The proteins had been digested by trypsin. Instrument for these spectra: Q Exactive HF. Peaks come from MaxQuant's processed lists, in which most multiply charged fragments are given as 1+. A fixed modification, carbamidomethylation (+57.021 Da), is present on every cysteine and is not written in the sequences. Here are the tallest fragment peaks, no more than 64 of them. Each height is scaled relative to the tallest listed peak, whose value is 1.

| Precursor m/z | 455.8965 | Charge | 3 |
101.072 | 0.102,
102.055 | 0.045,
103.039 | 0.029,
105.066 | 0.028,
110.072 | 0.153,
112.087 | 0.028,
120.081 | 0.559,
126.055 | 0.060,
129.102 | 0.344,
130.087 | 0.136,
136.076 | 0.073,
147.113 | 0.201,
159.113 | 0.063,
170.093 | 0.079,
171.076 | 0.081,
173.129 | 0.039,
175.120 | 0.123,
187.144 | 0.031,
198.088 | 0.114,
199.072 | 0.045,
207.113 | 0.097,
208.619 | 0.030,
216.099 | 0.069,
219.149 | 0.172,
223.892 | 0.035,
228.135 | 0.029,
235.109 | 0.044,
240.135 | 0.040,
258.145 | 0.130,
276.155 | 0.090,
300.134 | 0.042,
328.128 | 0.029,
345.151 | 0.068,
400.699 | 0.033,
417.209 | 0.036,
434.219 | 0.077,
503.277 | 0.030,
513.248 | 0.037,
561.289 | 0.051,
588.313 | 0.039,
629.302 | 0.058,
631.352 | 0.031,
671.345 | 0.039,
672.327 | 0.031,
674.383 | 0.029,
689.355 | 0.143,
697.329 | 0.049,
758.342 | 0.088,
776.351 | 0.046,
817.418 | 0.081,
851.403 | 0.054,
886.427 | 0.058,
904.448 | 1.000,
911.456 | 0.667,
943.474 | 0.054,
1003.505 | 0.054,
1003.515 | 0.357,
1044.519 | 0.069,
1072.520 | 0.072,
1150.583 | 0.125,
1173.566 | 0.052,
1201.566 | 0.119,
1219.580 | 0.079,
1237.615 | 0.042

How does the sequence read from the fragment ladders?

The precursor m/z of 455.8965 at charge 3+ translates to a neutral mass of 1364.668 Da.

y series, read from the C-terminus, beginning at water plus a proton (19.018):
y1 147.113: +128.095 = K
y2 276.155: +129.042 = E
y? 689.355: +413.200 = a gap (residues unknown)
y? 817.418: +128.063 = Q
y? 904.448: +87.030 = S
y? 1003.515: +99.067 = V
y? 1150.583: +147.068 = F
y? 1237.615: +87.032 = S
Subtracting the last y ion from MH+: 128.06 = Q

The b ions, taken from the N-terminus, build up from a proton (1.007):
b2 216.099: +215.092 = possibly N + T, or Q + S (order not shown)
b? 1219.580: +1003.481 = a gap (residues unknown)
(MH+ - H2O) less the final b ion: 128.08 = K

The steps fix QSFVSQ[413.200 Da]EK, where a mass stands for residues that they leave open.

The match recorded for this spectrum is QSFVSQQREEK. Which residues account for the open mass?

413.200: QRE, 413.202 by calculation
The peptide's calculated mass is 1364.668 Da.

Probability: 99%
Fragment ions:
mz,ion
147.113,y1
276.155,y2
689.355,y5
817.418,y6
904.448,y7
1003.515,y8
1150.583,y9
1237.615,y10
216.099,b2
1219.580,b10
129.102,y1-H2O
130.087,y1-NH3
258.145,y2-H2O
671.345,y5-H2O
672.327,y5-NH3
400.699,y6-NH3++
198.088,b2-H2O
199.072,b2-NH3
943.474,b8-H2O
1072.520,b9-H2O
1201.566,b10-H2O
101.072,a1
207.113,int SF-CO
235.109,int SF
102.055,E immonium
112.087,R-NH3 immonium
120.081,F immonium